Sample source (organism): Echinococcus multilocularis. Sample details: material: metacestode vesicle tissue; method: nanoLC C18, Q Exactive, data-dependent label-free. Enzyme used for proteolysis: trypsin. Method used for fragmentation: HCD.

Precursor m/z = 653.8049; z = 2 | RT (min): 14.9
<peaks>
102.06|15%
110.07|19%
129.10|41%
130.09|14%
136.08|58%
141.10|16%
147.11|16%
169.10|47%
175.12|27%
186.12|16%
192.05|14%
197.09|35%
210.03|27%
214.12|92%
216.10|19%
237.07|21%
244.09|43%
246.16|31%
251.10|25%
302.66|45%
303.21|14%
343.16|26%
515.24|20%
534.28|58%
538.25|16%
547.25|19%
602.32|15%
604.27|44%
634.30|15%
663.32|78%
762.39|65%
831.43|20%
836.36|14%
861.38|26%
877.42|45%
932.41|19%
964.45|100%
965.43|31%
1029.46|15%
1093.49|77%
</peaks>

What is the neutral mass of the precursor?
Applying (m/z − 1.00728) × 2 yields 1305.595 Da.

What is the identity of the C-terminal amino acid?
Lysine [K].

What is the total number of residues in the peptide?
The peptide is 11 residues long.

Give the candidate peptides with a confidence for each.
* VNESDVEAC[+57.0215]RK	0.99

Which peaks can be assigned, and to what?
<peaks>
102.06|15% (E immonium)
110.07|19% (?)
129.10|41% (y1-H2O)
130.09|14% (y1-NH3)
136.08|58% (?)
141.10|16% (?)
147.11|16% (y1)
169.10|47% (?)
175.12|27% (?)
186.12|16% (a2)
192.05|14% (?)
197.09|35% (b2-NH3)
210.03|27% (?)
214.12|92% (b2)
216.10|19% (internal-NE-CO)
237.07|21% (?)
244.09|43% (internal-NE)
246.16|31% (?)
251.10|25% (?)
302.66|45% (?)
303.21|14% (y2)
343.16|26% (b3)
515.24|20% (?)
534.28|58% (y4)
538.25|16% (y9-H2O++)
547.25|19% (y9++)
602.32|15% (?)
604.27|44% (y10++)
634.30|15% (?)
663.32|78% (y5)
762.39|65% (y6)
831.43|20% (?)
836.36|14% (?)
861.38|26% (?)
877.42|45% (y7)
932.41|19% (?)
964.45|100% (y8)
965.43|31% (?)
1029.46|15% (?)
1093.49|77% (y9)
</peaks>